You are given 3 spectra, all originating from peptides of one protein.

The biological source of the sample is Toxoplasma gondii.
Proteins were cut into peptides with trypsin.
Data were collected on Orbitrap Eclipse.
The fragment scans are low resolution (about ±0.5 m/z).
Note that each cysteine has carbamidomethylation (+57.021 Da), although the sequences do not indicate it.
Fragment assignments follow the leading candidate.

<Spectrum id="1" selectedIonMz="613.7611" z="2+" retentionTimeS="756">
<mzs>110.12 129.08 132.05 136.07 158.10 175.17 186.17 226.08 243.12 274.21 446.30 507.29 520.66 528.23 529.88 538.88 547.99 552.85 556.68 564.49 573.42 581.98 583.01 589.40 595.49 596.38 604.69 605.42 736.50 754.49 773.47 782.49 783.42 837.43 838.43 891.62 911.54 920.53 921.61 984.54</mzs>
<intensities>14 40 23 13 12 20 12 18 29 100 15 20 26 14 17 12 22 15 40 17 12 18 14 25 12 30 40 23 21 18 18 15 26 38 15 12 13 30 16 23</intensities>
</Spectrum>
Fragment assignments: 175.17 is y1; 274.21 is y2; 589.40 is y5; 736.50 is y6; 837.43 is y7; 984.54 is y8; 556.68 is y9^2+; 243.12 is b2; 158.10 is y1-NH3; 226.08 is b2-NH3; 604.69 is p-H2O^2+
Interpretation: NQM[+15.9949]TM[+15.9949]EADVR (0.99)

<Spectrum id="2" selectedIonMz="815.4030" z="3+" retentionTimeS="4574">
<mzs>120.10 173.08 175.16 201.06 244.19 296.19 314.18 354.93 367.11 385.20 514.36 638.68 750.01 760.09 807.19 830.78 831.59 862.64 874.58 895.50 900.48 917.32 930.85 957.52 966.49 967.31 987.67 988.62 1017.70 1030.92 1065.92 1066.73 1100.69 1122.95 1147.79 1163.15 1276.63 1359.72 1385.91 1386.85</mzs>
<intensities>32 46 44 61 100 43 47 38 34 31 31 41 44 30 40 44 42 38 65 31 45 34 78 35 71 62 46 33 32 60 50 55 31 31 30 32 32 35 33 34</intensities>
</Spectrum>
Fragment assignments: 175.16 is y1; 874.58 is y7; 987.67 is y8; 1100.69 is y9; 1359.72 is y11; 830.78 is y13^2+; 930.85 is y15^2+; 1030.92 is y17^2+; 1065.92 is y18^2+; 1122.95 is y19^2+; 201.06 is b2; 314.18 is b3; 385.20 is b4; 514.36 is b5; 296.19 is b3-H2O; 173.08 is a2; 988.62 is y8 13C
Interpretation: EALAEAAEYHMQLLQQNDTLR (0.99)

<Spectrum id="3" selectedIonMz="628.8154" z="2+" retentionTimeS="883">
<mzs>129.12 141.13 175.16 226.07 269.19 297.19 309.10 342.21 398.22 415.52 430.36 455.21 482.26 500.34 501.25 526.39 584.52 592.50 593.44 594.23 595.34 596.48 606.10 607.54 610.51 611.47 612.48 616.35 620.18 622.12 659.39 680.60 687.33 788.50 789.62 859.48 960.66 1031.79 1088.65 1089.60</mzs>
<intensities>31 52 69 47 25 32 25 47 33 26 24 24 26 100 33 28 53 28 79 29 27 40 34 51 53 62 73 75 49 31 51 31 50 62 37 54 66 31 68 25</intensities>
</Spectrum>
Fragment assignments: 175.16 is y1; 616.35 is y6; 687.33 is y7; 788.50 is y8; 859.48 is y9; 960.66 is y10; 1088.65 is y12; 593.44 is y13^2+; 226.07 is b3; 297.19 is b4; 398.22 is b5; 141.13 is a2; 269.19 is a4; 430.36 is y4 or y9^2+; 620.18 is p-H2O^2+; 789.62 is y8 13C; 1089.60 is y12 13C
Interpretation: APGATATAGEASPR (0.99)

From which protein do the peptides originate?
Uncharacterized protein (TGME49_232780, S8F2L4).

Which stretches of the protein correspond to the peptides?
NQMTMEADVR (408-417), EALAEAAEYHMQLLQQNDTLR (461-481), APGATATAGEASPR (686-699).

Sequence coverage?
45 of 713 amino acid residues (6%).